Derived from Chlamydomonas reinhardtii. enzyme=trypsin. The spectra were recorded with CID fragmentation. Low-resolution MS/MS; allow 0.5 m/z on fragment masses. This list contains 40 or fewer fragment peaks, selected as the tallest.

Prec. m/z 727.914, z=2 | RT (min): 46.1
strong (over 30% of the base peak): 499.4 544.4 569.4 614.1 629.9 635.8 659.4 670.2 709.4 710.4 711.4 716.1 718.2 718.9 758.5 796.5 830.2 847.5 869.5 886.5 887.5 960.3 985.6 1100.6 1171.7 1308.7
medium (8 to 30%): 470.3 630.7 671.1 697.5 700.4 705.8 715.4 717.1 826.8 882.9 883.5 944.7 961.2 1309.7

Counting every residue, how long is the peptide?
14 residues long.

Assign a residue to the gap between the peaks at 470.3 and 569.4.
A difference of 99.1 is observed; it matches valine (V), residue mass 99.1.

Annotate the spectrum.
y8 (886.5), y6 (659.4), y7 (758.5), y10 (1100.6), y11 (1171.7), y9 (985.6), precursor-H2O(2+) (718.9), b13 (1308.7), y8 iso1 (887.5), b6 (569.4), b8 (796.5), y5 (544.4), b7 (697.5), b5 (470.3), b13 iso1 (1309.7), a9 (883.5)

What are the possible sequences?
LAVADVQVDGQLVK, probability 99%